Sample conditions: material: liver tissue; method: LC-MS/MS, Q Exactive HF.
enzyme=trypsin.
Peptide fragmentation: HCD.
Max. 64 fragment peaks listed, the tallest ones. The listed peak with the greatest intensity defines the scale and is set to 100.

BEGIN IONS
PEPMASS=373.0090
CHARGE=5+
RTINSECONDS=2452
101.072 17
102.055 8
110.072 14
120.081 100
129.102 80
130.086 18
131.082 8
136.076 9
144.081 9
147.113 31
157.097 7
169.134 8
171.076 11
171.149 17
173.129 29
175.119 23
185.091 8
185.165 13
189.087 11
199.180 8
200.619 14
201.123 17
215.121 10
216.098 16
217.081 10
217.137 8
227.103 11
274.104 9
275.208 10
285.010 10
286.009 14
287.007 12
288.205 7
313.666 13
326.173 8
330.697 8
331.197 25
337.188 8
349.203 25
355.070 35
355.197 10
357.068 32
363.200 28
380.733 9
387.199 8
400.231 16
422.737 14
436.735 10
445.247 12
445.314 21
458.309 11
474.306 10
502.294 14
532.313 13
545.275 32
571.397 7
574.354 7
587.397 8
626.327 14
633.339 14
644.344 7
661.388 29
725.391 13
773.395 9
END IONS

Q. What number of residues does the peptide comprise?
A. A total of 16 residues.

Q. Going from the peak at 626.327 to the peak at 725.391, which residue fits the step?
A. It works out to 99.064, which fits valine (V) (residue mass 99.068).

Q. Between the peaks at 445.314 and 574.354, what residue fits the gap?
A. The gap is 129.040, which matches glutamate (E), residue mass 129.043.

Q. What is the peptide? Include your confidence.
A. RKDPEVFQTVSEGLKK
Reliability: confident, 99%

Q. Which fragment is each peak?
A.
mz,ion
147.113,y1 +K
275.208,y2 +K
445.314,y4 +GL
574.354,y5 +E
661.388,y6 +S
331.197,y6++
380.733,y7++ +V
400.231,b3 +RKD
200.619,b3++
626.327,b5 +PE
313.666,b5++
725.391,b6 +V
363.200,b6++
436.735,b7++ +F
644.344,b11++
129.102,y1-H2O
130.086,y1-NH3
274.104,int(SEG)
326.173,int(PEV)
101.072,imm. Q
102.055,imm. E
120.081,imm. F

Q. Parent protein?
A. EH domain-containing protein 3 (EHD3, Q9NZN3), residues 12 to 27.

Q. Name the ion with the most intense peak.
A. The ion imm. F accounts for m/z 120.081: the immonium ion of phenylalanine.

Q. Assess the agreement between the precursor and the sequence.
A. theoretical_mz=373.0094; error=-1.0 ppm.